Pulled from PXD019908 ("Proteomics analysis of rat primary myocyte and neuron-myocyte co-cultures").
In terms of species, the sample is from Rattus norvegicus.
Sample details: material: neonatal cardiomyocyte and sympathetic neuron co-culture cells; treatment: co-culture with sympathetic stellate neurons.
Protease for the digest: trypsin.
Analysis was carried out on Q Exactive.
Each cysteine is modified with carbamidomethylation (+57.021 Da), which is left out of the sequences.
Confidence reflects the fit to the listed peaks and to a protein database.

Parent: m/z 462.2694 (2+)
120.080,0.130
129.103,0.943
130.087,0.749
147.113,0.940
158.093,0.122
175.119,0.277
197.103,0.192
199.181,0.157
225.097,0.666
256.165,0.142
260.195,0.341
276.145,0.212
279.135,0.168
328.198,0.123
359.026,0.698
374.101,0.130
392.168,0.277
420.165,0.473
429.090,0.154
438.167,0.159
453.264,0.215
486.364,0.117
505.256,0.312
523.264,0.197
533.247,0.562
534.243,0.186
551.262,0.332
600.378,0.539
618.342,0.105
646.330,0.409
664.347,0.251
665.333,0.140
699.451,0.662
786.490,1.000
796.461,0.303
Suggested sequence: EGNHLILK (secure)
Modifications: none | Calculated monoisotopic mass: 922.5236 Da | Precursor mass error: +0.7 ppm | Residues the ladder does not order: E1-H4
What each peak is:
129.103  y1-H2O
130.087  y1-NH3
147.113  y1
260.195  y2
420.165  b4-H2O
438.167  b4
453.264  precursor-H2O^2+
486.364  y4
523.264  a5
533.247  b5-H2O
551.262  b5
646.330  b6-H2O
664.347  b6